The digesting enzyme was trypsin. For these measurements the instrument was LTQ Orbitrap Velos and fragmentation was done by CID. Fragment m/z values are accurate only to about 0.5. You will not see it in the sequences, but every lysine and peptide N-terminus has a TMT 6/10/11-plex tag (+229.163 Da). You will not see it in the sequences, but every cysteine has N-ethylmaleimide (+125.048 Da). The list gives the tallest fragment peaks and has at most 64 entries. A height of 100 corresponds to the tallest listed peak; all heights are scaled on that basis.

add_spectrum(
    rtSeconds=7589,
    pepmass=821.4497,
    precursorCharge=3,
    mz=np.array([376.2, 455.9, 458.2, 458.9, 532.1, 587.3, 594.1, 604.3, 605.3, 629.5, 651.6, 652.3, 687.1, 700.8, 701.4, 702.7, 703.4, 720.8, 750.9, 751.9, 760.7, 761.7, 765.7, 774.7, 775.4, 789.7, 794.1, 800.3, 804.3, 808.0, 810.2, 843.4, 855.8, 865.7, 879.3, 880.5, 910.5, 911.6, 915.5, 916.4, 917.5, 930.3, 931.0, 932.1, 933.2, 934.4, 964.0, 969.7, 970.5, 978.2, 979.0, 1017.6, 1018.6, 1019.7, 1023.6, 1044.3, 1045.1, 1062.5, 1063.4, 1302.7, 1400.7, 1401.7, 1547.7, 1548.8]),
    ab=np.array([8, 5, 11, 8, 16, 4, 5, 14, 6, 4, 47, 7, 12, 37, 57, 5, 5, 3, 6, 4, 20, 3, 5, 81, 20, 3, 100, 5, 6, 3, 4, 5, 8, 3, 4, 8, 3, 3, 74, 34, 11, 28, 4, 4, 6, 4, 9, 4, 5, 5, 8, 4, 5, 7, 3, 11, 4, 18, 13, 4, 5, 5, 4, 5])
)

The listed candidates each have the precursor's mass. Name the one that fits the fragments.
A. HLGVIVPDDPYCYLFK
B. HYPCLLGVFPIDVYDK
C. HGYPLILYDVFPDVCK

Pick C, HGYPLILYDVFPDVCK. Matched b and y ions stand at 5 for A, 4 for B and 22 for C.

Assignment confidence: 0.99
Ions assigned:
376.2 y1+
604.3 y2+
703.4 y3+
915.5 y5+
458.2 y5++
1062.5 y6+
532.1 y6++
910.5 b6+
455.9 b6++
1023.6 b7+
594.1 b8++
651.6 b9++
1400.7 b10+
700.8 b10++
1547.7 b11+
774.7 b11++
880.5 b13++
930.3 b14++
1044.3 b15++
800.3 y4-H2O+
605.3 y2+ 13C
916.4 y5+ 13C
1063.4 y6+ 13C
1401.7 b10+ 13C